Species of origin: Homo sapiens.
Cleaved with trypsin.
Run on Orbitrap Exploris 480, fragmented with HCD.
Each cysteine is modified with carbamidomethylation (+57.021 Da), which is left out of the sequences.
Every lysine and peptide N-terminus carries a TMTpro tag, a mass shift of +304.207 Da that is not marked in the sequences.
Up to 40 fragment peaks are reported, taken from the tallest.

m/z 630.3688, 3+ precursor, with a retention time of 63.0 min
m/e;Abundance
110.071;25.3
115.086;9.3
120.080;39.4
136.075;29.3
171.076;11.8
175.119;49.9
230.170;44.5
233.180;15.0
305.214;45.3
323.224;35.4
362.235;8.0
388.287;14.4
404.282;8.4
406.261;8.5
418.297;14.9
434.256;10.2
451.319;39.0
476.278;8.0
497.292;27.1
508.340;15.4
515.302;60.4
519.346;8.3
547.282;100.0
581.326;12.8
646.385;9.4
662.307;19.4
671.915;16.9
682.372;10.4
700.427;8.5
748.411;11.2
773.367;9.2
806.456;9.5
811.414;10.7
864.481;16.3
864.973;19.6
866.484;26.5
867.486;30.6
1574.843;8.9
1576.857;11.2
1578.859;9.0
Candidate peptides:
#1 TIYKLN[+0.9840]GVSER | very strong, 99%
Modified residues: deamidation on N6 | Formula: C72[13C]14H143N17[15N]4O25 | Precursor error: -3.7 ppm | Intensity explained: 33% | Protein: Secreted frizzled-related protein 2 (SFRP2, Q96HF1) | Residues: 220-230 | Protein's organism: Homo sapiens | Precursor neutral mass: 1888.085 Da
Peaks accounted for:
imm. Y	136.08
y1	175.12
intact tag	305.21
b1	406.26
b2	519.35
y5	547.28
y6	662.31
b6++	671.92
b7++	700.43